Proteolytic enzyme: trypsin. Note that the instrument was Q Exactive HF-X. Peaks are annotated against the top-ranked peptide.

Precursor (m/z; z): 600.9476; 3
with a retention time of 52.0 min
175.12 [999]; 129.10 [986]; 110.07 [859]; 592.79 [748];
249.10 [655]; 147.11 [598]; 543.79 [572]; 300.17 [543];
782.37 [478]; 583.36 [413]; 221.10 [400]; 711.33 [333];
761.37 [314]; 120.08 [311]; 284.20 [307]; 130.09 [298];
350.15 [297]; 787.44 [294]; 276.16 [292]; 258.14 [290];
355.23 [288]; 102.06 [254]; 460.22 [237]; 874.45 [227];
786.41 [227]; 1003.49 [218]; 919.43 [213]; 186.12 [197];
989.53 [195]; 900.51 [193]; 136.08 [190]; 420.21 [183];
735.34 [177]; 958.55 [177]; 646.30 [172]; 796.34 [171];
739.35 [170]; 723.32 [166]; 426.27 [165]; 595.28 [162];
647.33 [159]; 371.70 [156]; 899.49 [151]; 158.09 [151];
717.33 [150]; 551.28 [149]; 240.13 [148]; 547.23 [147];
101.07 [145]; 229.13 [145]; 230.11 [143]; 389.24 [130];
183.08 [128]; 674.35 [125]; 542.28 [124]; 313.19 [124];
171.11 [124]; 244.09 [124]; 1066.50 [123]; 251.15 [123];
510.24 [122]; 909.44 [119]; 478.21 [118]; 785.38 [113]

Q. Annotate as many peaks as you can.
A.
147.11: y1+ +K
420.21: y4+ +SGE
711.33: y6+ +YQ
782.37: y7+ +A
919.43: y8+ +H
460.22: y8++
1066.50: y9+ +F
249.10: b2+ +[Gln->pyro-Glu]-QH
350.15: b3+ +T
478.21: b4+ +Q
735.34: b7+ +SVA
510.24: b9++ +FH
129.10: y1-H2O+
130.09: y1-NH3+
258.14: y2-H2O+
547.23: b5-H2O+
646.30: b6-H2O+
717.33: b7-H2O+
221.10: a2+
595.28: parent-NH3+++
101.07: immonium Q
102.06: immonium E
110.07: immonium H
120.08: immonium F
136.08: immonium Y

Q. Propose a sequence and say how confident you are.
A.
#1 [Gln->pyro-Glu]-QHTQSVAFHAYQSGEK | 99%

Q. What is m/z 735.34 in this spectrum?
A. It is b7+ at m/z 735.34: the first 7 residues (QHTQSVA), charge 1+.

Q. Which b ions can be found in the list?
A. b2, b3, b4, b7 and b9.